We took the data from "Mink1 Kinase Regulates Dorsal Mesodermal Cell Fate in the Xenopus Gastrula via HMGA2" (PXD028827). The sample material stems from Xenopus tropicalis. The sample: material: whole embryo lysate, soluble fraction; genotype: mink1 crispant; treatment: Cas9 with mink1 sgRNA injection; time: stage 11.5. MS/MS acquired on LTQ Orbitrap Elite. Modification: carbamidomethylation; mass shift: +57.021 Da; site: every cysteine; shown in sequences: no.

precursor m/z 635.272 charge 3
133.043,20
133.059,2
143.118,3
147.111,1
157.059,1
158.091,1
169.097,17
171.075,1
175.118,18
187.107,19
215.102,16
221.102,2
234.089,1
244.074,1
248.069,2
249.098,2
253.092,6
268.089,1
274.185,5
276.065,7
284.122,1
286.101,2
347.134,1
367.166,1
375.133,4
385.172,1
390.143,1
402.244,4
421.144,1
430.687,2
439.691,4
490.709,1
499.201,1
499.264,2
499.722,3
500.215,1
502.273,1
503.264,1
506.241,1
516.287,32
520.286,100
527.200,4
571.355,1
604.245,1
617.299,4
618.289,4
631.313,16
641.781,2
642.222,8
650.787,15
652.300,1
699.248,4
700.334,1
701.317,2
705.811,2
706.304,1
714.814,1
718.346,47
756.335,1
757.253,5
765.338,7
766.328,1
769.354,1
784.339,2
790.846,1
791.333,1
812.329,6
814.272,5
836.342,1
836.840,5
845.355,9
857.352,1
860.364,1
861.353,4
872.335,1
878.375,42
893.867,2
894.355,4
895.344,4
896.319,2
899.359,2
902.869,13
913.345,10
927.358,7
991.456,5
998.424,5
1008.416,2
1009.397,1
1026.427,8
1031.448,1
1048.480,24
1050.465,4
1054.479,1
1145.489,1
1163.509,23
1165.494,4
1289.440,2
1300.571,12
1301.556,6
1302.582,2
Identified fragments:
175.12,y1
274.19,y2
402.24,y3
516.29,y4
631.31,y5
718.35,y6
878.38,y7
439.69,y7²⁺
991.46,y8
1048.48,y9
1163.51,y10
1300.57,y11
650.79,y11²⁺
714.81,y12²⁺
765.34,y13²⁺
845.36,y14²⁺
902.87,y15²⁺
215.10,b2
375.13,b3
913.35,b8
1026.43,b9
158.09,y1-NH3
499.26,y4-NH3
700.33,y6-H2O
701.32,y6-NH3
860.36,y7-H2O
861.35,y7-NH3
430.69,y7-H2O²⁺
1031.45,y9-NH3
1145.49,y10-H2O
641.78,y11-H2O²⁺
705.81,y12-H2O²⁺
706.30,y12-NH3²⁺
756.34,y13-H2O²⁺
836.34,y14-H2O²⁺
836.84,y14-NH3²⁺
893.87,y15-H2O²⁺
894.36,y15-NH3²⁺
896.32,b8-NH3
1008.42,b9-H2O
1009.40,b9-NH3
187.11,a2
347.13,a3
998.42,a9
248.07,internal CS
253.09,internal HN[+0.9840]
276.07,internal DC
367.17,internal TQH
390.14,internal CTQ
527.20,internal CTQH
133.04,C(cam) immonium
1301.56,y11 M+1
Match: VDCTQHN[+0.9840]GLCSDNQVR
Confidence in the match: 0.99
PTMs: deamidation on N7; Chemical formula: C73H118N26O30S2; Calculated mass: 1902.7949 Da; Backbone bonds with an ion: 15 of 15; Precursor neutral mass: 1902.794 Da; Order taken from the database: none